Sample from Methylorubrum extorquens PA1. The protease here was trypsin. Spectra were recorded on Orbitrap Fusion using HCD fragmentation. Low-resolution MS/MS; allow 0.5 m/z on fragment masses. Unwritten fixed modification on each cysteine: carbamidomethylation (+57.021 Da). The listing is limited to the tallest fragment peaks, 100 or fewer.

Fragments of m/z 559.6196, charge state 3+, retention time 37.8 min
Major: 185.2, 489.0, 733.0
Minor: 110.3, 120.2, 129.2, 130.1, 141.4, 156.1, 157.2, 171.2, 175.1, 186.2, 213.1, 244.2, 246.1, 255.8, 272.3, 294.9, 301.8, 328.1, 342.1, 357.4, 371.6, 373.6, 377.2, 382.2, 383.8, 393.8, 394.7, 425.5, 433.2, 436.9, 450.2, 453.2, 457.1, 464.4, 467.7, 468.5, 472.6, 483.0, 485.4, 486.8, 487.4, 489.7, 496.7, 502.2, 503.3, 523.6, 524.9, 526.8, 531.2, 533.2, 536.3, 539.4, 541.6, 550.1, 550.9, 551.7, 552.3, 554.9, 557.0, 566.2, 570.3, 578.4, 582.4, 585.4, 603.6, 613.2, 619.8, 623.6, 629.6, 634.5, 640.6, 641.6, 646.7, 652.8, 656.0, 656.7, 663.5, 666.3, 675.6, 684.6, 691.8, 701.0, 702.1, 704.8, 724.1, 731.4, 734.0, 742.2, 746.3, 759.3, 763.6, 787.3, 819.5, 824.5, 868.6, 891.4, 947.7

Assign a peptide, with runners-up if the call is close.
VLPGM(+15.99)DGEVGKQFQR [secure, 99%]

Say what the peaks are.
489.0 [y13^3], 733.0 [y13^2], 185.2 [a2], 684.6 [y12^2], 175.1 [y1], 213.1 [b2], 450.2 [y3]

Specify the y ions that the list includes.
y1, y3, y12 and y13.

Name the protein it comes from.
Dihydrolipoyl dehydrogenase (KEC54_09445, A0AAX3WJM0), residues 208 to 222; number of other genes with the same peptide: 3.

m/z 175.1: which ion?
The peak at m/z 175.1 comes from y1, that is, the last residue (R), charge 1+.